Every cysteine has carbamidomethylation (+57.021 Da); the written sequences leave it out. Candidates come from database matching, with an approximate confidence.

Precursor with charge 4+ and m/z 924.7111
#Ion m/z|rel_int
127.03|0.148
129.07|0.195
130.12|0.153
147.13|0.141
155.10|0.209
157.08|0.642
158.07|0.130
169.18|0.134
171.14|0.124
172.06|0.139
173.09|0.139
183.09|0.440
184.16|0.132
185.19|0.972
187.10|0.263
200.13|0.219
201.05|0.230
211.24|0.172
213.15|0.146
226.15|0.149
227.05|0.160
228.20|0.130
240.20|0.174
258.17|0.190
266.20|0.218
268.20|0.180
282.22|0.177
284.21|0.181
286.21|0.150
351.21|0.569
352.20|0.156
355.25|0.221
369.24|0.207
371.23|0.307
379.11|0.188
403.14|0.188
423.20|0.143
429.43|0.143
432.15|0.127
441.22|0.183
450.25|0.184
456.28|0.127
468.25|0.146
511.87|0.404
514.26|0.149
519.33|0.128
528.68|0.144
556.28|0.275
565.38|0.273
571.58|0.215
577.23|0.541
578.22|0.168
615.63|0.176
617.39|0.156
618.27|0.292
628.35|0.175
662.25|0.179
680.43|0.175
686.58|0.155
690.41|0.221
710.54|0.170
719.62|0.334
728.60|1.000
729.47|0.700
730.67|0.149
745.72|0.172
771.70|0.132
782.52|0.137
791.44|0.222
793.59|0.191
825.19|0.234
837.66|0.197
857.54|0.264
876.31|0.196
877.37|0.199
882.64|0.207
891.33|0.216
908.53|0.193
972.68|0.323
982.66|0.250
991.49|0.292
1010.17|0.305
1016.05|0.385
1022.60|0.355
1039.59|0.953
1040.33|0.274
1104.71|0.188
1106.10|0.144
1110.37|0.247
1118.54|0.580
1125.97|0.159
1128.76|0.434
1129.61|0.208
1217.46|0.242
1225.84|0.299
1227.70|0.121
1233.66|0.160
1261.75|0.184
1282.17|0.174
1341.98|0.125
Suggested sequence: LAEGPIAESFVEGDRNPPVFDPETHTVTLPEGFK
ID confidence: fairly high, 90%
Modifications: none | Formula: C167H251N41O54 | Calculated monoisotopic mass: 3694.8155 Da | Explained intensity: 32% | Backbone bonds with an ion: 13 of 33 | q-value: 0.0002 | Taxon: Mycolicibacterium smegmatis | Order not shown by the fragments: L1-A2, E3-G4, A7-E8, S9-D21, P22-T24, T26-V27, P30-E31, G32-F33
Assigned peaks:
y(1)+	147.13
y(3)+	351.21
y(5)+	577.23
y(6)+	690.41
y(7)+	791.44
y(9)+	991.49
y(10)+	1128.76
y(13)++	728.60
y(26)+++	972.68
y(28)+++	1039.59
b(2)+	185.19
b(4)+	371.23
b(5)+	468.25
y(1)-H2O+	129.07
b(5)-H2O+	450.25
a(2)+	157.08
a(3)+	286.21
y(3)+ isotope	352.20
y(5)+ isotope	578.22
y(10)+ isotope	1129.61

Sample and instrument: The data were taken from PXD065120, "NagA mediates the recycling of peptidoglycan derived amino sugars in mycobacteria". Sample source (organism): Mycolicibacterium smegmatis. Proteins were digested with trypsin. Tandem mass spectra were obtained on Orbitrap Fusion. Fragment masses are of low resolution, good to about 0.5 m/z.